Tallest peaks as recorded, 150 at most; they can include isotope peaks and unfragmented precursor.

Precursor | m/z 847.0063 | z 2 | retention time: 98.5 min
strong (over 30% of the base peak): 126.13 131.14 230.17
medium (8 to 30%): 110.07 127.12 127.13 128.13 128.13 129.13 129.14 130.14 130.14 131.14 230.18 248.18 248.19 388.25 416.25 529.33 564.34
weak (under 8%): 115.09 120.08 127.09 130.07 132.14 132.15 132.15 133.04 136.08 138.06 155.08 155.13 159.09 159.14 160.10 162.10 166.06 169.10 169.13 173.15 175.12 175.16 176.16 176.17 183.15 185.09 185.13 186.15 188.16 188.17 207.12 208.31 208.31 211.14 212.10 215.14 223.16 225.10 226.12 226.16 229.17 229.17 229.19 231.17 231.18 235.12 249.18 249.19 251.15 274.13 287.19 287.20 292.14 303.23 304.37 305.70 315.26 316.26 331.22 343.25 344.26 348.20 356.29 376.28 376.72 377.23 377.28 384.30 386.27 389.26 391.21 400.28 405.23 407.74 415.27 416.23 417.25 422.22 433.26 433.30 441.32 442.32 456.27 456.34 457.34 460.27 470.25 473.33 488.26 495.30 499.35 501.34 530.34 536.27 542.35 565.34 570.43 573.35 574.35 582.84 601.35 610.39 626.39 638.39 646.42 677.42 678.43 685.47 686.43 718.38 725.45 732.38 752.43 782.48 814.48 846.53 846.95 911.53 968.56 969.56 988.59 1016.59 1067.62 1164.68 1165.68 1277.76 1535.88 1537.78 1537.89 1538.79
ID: [TMT6plex]-WLPVGPHIMGK[TMT6plex]
Match confidence: 99%
Mods: a TMT 6/10/11-plex tag on the N-terminus and a TMT 6/10/11-plex tag on K11
Formula: C75[13C]8H131N17[15N]2O16S
Mass error: +1.7 ppm
Explained intensity: 74%
Bonds covered: 10 of 10
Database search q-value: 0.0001
Observed mass: 1691.998 Da
Labelled peaks:
110.07 → imm(H)
126.13 → tag reporter
127.12 → tag reporter
127.13 → tag reporter
128.13 → tag reporter
128.13 → tag reporter
129.13 → tag reporter
129.14 → tag reporter
130.14 → tag reporter
130.14 → tag reporter
131.14 → tag reporter
131.14 → tag reporter
132.14 → tag reporter isotope
132.15 → tag reporter isotope
159.09 → imm(W)
160.10 → imm(W) isotope
230.17 → tag ion
231.17 → tag ion isotope
292.14 → int GPH
348.20 → int PHI
376.28 → y1
377.28 → y1 isotope
388.25 → a1
389.26 → a1 isotope
391.21 → int VGPH
405.23 → int GPHI
407.74 → y5^2
416.25 → b1
417.25 → b1 isotope
433.30 → y2
456.27 → y6^2
488.26 → int PVGPH
501.34 → a2
529.33 → b2
530.34 → b2 isotope
536.27 → int PHIMG
564.34 → y3
565.34 → y3 isotope
582.84 → y9^2
601.35 → int PVGPHI
626.39 → b3
677.42 → y4
678.43 → y4 isotope
725.45 → b4
782.48 → b5
814.48 → y5
911.53 → y6
968.56 → y7
969.56 → y7 isotope
988.59 → a7
1016.59 → b7
1067.62 → y8
1164.68 → y9
1165.68 → y9 isotope
1277.76 → y10

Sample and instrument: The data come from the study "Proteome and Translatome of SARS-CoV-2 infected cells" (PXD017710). Organism(s): Homo sapiens. Sample conditions: run type: fraction series; material: cells; fraction: 8. Digest: trypsin. The instrument was Q Exactive HF, and the fragmentation method was HCD.